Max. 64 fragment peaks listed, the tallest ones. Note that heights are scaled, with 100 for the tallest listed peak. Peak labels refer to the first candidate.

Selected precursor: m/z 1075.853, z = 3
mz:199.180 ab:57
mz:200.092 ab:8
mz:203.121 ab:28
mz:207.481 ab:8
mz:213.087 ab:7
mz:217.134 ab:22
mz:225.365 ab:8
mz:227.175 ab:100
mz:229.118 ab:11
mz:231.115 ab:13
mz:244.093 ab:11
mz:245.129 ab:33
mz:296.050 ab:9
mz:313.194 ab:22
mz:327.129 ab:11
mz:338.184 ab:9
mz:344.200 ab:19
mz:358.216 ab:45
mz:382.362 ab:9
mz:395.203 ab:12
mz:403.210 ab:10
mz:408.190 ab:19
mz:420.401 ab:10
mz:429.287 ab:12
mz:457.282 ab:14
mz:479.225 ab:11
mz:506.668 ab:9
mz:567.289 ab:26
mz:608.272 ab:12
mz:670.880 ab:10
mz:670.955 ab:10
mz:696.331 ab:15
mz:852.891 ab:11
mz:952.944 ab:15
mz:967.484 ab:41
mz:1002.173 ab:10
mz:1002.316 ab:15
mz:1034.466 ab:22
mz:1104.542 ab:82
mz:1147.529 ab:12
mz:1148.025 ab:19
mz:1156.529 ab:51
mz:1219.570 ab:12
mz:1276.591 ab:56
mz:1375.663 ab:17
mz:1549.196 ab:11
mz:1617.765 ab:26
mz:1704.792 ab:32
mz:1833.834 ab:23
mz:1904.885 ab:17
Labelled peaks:
* 338.184 = y2
* 395.203 = y3
* 567.289 = y5
* 696.331 = y6
* 967.484 = y9
* 1104.542 = y10
* 1219.570 = y11
* 1276.591 = y12
* 1375.663 = y13
* 1617.765 = y16
* 1704.792 = y17
* 852.891 = y17²⁺
* 1833.834 = y18
* 1904.885 = y19
* 952.944 = y19²⁺
* 1034.466 = y20²⁺
* 1156.529 = y22²⁺
* 227.175 = b2
* 358.216 = b3
* 457.282 = b4
* 1147.529 = y22-H2O²⁺
* 1148.025 = y22-NH3²⁺
* 199.180 = a2
* 429.287 = a4
* 203.121 = MV-CO internal
* 217.134 = PF-CO internal
* 229.118 = LD internal
* 231.115 = MV internal
* 244.093 = DQ internal
* 245.129 = PF internal
* 344.200 = LMV internal
* 408.190 = PFY internal
* 479.225 = PFYA internal
* 608.272 = PFYAE internal
Best candidate: LLMVLDQTPFYAESGGQVGDHGTLETAGYR [0.99]
PTMs: none | Chemical formula: C142H217N37O47S | Cleavages seen: 18 of 29 | From protein: Alanine--tRNA ligase (alaS, Q8KG04) | Neutral mass: 3224.537 Da

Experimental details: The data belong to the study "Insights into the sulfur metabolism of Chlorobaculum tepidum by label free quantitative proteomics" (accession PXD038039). The sample derives from Chlorobaculum tepidum TLS. Sample conditions: material: whole cell lysate; time: 20 hours post incubation. Digestion was done with trypsin. Fragmentation type: HCD.